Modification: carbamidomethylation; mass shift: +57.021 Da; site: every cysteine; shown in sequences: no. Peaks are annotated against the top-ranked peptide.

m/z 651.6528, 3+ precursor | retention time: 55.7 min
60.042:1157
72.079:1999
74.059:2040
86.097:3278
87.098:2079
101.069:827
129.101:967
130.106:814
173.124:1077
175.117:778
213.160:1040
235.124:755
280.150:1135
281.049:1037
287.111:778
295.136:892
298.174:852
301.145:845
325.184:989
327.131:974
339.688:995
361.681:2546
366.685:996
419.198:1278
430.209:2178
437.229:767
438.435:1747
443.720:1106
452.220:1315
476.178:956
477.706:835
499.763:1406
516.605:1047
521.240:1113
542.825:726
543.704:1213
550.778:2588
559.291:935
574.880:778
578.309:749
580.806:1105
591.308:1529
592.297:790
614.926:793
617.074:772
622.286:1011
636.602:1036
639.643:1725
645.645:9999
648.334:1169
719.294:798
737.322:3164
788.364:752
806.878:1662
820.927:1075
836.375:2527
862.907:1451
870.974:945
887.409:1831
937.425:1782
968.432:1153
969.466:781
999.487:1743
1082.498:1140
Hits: unassigned
Neutral mass: 1951.937 Da

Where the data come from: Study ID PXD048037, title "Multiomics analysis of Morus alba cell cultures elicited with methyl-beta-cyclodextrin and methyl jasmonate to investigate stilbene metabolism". Sample origin: Morus alba. Recorded for this sample: material: suspension culture cells; extract: total protein, phenol extraction, tryptic digest; time: 72 h. Proteins were cut into peptides with trypsin. MS/MS on 6550 iFunnel Q-TOF LC/MS, fragmentation by CID.